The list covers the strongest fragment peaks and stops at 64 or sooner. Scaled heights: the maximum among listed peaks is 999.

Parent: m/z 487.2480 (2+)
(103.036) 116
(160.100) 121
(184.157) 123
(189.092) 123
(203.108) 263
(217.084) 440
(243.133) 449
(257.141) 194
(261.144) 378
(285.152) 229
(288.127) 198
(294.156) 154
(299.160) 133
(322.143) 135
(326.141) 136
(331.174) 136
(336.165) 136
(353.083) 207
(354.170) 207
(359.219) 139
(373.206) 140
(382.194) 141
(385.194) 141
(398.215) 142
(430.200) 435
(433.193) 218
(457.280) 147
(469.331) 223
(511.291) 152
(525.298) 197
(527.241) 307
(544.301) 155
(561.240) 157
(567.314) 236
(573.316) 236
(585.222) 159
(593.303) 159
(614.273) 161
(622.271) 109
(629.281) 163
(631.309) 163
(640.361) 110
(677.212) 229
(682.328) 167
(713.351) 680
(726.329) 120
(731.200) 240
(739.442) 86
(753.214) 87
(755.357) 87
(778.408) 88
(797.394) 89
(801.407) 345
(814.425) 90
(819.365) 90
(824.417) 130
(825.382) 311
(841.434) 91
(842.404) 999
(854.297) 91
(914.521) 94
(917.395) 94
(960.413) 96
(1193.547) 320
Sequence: SEVNPSVEL (confidence 98%)
Mods: none | Formula: C41H68N10O17 | Theoretical neutral mass: 972.4764 Da | Matched intensity: 35% | Organism: Homo sapiens | Neutral mass: 972.481 Da | Residues whose order the peaks leave open: S1-E2, V3-N4
Annotation:
mz,ion
842.404,b8
713.351,b7
243.133,y2-H2O
217.084,b2
430.200,b4
261.144,y2
825.382,b8-NH3
527.241,b5
614.273,b6
544.301,y5
189.092,a2

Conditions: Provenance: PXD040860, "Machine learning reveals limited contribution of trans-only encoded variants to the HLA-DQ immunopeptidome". Derived from Homo sapiens. Sample conditions: run type: fraction series; strain: IHW09075; material: HLA-homozygous B lymphoblastoid cells; medium: RPMI with 15% fetal bovine serum and sodium pyruvate; extract: HLA-DQ-bound peptides (SPVL3 antibody affinity eluate); fraction: RP-HPLC fraction 19. The peptides under study were measured in the absence of a protease digestion step. Spectrometer: TripleTOF 5600.